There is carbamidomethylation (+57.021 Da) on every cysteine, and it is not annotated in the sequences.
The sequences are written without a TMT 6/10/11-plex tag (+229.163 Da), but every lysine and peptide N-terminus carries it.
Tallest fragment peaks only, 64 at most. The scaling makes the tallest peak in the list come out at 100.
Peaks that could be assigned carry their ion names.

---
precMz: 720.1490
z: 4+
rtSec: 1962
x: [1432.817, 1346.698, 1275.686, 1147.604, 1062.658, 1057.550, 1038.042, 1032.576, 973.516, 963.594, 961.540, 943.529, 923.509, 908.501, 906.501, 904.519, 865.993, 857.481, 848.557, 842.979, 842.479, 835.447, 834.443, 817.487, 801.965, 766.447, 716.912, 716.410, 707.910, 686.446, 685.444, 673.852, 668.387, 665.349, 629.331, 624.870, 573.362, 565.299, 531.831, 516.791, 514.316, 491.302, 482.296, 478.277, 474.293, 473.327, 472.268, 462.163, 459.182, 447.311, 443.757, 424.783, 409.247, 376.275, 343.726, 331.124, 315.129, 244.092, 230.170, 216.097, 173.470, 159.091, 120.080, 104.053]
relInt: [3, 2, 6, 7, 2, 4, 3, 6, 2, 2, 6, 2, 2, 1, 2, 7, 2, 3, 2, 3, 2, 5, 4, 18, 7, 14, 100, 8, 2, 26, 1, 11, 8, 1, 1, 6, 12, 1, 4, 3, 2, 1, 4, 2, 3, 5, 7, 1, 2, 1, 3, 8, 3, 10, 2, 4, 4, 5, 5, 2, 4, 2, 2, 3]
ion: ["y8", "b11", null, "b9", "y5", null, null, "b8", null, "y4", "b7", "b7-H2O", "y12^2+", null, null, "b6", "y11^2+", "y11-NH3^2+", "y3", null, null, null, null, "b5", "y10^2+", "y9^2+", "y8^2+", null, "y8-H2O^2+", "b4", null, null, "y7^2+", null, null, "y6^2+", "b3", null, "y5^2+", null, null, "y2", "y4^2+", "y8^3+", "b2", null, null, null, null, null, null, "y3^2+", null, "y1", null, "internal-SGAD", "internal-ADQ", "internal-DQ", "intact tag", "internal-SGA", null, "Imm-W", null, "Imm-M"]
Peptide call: LMVLMSGADQAVPSWVDKDK, confident, 99%
Mods: only the fixed ones
Elemental formula: C120[13C]12H216N27[15N]3O36S2
Mass error: -2.8 ppm
Matched intensity: 76%
Protein: Hydrolase-like protein (CTHT_0039780, G0S4D4)
Organism: Chaetomium thermophilum
Measured neutral mass: 2876.567 Da
Stretches of unproven order: L1-M2

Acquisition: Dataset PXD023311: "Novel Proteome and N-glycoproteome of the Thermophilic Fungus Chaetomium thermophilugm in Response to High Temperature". The sample under study is from Thermochaetoides thermophila. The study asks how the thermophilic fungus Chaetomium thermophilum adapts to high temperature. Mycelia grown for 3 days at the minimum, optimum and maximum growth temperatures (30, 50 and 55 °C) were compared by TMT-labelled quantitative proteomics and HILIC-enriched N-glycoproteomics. Sample details: strain: CGMCC 3.17990; material: mycelium; medium: CCM medium; time: 3 days growth; temperature: 30, 50 and 55 °C mixed in one TMT set; fraction: 16. Proteins were proteolysed with trypsin. MS instrument: Q Exactive Plus | fragmentation: HCD.